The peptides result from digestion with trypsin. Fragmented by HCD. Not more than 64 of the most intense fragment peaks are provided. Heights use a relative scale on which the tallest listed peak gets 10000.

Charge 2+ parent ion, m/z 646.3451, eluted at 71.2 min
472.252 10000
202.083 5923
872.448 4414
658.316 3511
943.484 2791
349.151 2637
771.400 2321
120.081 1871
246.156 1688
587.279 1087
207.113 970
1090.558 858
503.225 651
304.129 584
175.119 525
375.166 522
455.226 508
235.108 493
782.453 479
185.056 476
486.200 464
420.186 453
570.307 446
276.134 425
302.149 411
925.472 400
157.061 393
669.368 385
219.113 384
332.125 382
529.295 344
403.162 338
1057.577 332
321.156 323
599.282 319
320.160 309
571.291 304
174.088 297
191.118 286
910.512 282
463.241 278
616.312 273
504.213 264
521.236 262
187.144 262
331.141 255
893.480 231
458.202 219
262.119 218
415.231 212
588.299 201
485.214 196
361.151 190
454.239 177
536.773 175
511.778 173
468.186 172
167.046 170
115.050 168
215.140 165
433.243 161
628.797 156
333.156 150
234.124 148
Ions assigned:
ion	m/z
y4	433.243
y5 +H	570.307
y6 +V	669.368
y7 +L	782.453
y8 +Q	910.512
y9 +F	1057.577
y9++	529.295
b2 +SF	235.108
y4-H2O	415.231
y8-NH3	893.480
a2	207.113
imm(F)	120.081
Rank 1: SFFQLVHQGTK (moderate)